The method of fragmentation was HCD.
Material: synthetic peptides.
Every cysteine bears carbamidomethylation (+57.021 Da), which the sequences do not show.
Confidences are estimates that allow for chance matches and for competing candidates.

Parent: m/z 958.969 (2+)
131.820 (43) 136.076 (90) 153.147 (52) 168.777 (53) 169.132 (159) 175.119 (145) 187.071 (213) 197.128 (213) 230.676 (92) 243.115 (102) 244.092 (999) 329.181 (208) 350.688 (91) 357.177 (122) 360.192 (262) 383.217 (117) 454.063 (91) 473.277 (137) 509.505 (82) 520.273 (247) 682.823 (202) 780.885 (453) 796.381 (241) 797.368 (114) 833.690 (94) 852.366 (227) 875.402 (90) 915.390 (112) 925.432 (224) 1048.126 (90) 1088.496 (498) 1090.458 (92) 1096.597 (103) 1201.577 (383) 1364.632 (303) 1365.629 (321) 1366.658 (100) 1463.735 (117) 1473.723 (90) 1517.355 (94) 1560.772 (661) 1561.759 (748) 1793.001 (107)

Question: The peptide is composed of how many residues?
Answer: It contains 16 residues.

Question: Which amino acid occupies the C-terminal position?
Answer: The residue is arginine (R).

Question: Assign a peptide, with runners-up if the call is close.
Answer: DAGLPVYLYEFEHHAR
ID confidence: confident, 99%
Close rivals: none

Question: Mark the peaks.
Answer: [(136.076, "imm Y"), (169.132, "internal-PV-CO"), (175.119, "y1"), (187.071, "b2"), (197.128, "internal-PV"), (244.092, "b3"), (329.181, "a4"), (357.177, "b4"), (360.192, "internal-PVY"), (383.217, "y3"), (473.277, "internal-LPVY"), (520.273, "y4"), (682.823, "y10^2+"), (780.885, "y12^2+"), (796.381, "y6"), (925.432, "y7"), (1088.496, "y8"), (1201.577, "y9"), (1364.632, "y10"), (1365.629, "y10 13C"), (1560.772, "y12")]

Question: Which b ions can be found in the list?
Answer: b2, b3 and b4.

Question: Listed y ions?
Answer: y1, y3, y4, y6, y7, y8, y9, y10 and y12.

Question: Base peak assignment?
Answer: The peak at m/z 244.092 is assigned to b3, which represents the first 3 residues (DAG), charge 1+.

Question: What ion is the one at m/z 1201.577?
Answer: The peak at m/z 1201.577 comes from y9, that is, the last 9 residues (LYEFEHHAR), charge 1+.